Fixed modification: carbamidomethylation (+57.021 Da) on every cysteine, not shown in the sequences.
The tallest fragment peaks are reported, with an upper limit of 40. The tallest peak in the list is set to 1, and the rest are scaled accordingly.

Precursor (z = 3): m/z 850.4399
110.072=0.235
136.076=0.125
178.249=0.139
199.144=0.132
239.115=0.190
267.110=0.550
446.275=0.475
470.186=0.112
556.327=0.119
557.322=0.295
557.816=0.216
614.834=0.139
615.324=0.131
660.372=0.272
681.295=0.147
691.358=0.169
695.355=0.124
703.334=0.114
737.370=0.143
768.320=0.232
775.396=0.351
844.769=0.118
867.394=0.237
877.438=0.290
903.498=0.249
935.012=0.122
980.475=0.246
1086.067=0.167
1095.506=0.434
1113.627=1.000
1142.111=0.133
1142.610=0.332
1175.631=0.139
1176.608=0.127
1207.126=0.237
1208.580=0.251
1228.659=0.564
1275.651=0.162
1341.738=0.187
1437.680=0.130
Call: HEIDADSVIDLIDPLKDVDGLTR (0.99)
PTMs: none
Chemical formula: C110H181N29O40
Precursor mass error: -1.6 ppm
Bond coverage: 13 of 22
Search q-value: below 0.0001
Measured neutral mass: 2548.298 Da
Residues the ladder does not order: H1-E2, I3-D6, P14-L15, V18-D19, G20-R23
Labelled peaks: y10 at 1113.627; y11 at 1228.659; b2 at 267.110; y4 at 446.275; b10 at 1095.506; y7 at 775.396; y21++ 13C at 1142.610; y10++ at 557.322; y6 at 660.372; b11 at 1208.580; y8 at 903.498; b9 at 980.475; b8 at 867.394; imm(H) at 110.072; b7 at 768.320; a2 at 239.115; y12 at 1341.738; b6 at 681.295; y11++ at 614.834; y21++ at 1142.111; y17++ at 935.012; prec-NH3+++ at 844.769

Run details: The sample comes from Caenorhabditis elegans. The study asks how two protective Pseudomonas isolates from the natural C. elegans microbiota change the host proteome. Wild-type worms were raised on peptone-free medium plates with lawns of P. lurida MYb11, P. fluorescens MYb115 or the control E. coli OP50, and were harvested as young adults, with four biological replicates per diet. The sample: material: whole body; genotype: wild type; treatment: Escherichia coli OP50 (control); time: 12 h post L4 (young adult); medium: peptone-free medium plates. Protease for the digest: trypsin. Spectra were recorded on Orbitrap Fusion Lumos using HCD fragmentation.